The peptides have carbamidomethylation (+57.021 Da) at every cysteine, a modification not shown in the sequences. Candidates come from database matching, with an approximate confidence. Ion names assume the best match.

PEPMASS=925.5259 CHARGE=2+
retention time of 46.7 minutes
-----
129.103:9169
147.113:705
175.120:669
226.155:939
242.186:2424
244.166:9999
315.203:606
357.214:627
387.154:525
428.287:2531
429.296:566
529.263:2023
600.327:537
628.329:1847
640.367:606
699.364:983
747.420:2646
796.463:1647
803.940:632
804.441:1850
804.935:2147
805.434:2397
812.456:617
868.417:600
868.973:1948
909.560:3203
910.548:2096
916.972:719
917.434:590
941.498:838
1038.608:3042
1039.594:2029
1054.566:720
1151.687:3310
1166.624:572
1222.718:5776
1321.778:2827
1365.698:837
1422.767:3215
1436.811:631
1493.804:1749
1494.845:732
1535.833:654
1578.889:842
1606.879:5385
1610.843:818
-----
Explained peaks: 147.113 -> y1 +K, 244.166 -> y2 +P, 315.203 -> y3 +A, 428.287 -> y4 +L, 640.367 -> y6 +PD, 796.463 -> y7 +R, 909.560 -> y8 +I, 1038.608 -> y9 +E, 1151.687 -> y10 +L, 1222.718 -> y11 +A, 1321.778 -> y12 +V, 1436.811 -> y13 +D, 1493.804 -> y14 +G, 747.420 -> y14 2+, 804.935 -> y15 2+ +D, 868.973 -> y16 2+ +K, 242.186 -> b2 +LK, 357.214 -> b3 +D, 529.263 -> b5 +GD, 628.329 -> b6 +V, 699.364 -> b7 +A, 812.456 -> b8 +L, 941.498 -> b9 +E, 1054.566 -> b10 +I, 1422.767 -> b13 +RPD, 1535.833 -> b14 +L, 1606.879 -> b15 +A, 803.940 -> b15 2+, 129.103 -> y1-H2O, 226.155 -> y2-H2O, 1578.889 -> a15, 387.154 -> int(DGDV), 805.434 -> y15 2+ M+1
Likeliest peptide: LKDGDVALEIRPDLAPK
Posterior probability: 0.99
Modified residues: none; Molecular formula: C82H140N22O26; Calculated monoisotopic mass: 1849.0309 Da; Error: +3.4 ppm; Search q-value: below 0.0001; Protein: Probable peptidyl-prolyl cis-trans isomerase (ppi, Q57D43); Residues: 37-53; Protein's organism: Brucella abortus; Precursor neutral mass: 1849.037 Da

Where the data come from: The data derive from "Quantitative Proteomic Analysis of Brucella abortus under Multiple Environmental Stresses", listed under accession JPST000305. The sample was prepared from Brucella abortus. Sample conditions: strain: 104-M; material: cells. Proteins were proteolysed with trypsin. Instrument of acquisition: Q Exactive.